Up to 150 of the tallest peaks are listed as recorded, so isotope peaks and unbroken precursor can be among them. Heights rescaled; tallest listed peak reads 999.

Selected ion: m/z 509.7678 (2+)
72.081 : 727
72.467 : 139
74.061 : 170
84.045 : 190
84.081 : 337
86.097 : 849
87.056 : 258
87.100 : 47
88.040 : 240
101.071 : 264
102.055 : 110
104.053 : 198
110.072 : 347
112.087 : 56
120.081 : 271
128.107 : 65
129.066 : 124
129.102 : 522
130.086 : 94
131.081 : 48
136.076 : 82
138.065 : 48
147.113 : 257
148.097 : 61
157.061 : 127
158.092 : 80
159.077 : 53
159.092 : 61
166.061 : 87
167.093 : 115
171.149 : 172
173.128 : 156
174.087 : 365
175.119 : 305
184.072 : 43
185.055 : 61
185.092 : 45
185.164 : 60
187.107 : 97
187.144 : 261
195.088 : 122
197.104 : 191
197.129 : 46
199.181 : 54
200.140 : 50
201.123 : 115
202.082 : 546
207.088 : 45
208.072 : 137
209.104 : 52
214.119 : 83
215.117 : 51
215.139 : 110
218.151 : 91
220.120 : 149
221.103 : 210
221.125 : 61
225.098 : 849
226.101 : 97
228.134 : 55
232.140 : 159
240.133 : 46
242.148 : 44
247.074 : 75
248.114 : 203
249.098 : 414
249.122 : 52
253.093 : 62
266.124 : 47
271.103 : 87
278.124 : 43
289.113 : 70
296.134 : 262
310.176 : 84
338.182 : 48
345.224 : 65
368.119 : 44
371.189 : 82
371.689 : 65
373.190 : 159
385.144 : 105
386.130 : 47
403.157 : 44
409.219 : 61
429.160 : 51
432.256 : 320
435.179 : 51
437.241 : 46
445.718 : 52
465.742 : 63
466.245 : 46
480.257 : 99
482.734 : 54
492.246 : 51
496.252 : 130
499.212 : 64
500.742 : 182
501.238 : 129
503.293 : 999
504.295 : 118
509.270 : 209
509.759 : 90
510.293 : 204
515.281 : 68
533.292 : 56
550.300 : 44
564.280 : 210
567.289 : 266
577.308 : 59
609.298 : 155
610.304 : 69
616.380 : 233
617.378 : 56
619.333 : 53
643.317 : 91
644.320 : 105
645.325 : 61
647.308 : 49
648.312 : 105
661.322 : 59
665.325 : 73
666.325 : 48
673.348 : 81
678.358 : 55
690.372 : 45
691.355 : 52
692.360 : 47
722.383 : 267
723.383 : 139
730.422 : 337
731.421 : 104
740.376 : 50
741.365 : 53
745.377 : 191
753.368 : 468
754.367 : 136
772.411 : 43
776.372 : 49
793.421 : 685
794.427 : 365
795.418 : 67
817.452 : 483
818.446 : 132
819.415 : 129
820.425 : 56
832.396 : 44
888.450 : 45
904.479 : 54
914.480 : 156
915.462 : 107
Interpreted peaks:
175.119,y1+
232.140,y2+
345.224,y3+
432.256,y4+
503.293,y5+
616.380,y6+
730.422,y7+
817.452,y8+
904.479,y9+
202.082,b2+
289.113,b3+
403.157,b4+
158.092,y1-NH3+
184.072,b2-H2O+
185.055,b2-NH3+
271.103,b3-H2O+
385.144,b4-H2O+
386.130,b4-NH3+
499.212,b5-NH3+
87.056,a1+
174.087,a2+
86.097,imm L/I
112.087,imm R-NH3
87.100,imm L/I isotope
504.295,y5+ isotope
617.378,y6+ isotope
731.421,y7+ isotope
Likeliest peptide: NSSNIASIGR (0.99)
Elemental formula: C40H71N15O16 | Theoretical neutral mass: 1017.5203 Da | Intensity explained: 27%

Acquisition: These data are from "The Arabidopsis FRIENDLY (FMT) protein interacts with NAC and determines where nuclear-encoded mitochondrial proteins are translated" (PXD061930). Sample species: Arabidopsis thaliana. Experimental condition: material: seedlings; time: 8 days growth, 6 h biotin labelling; medium: liquid medium; extract: streptavidin-purified biotinylated proteins, on-bead trypsin digest. Protease for the digest: trypsin. The peptides were measured on Q Exactive Plus.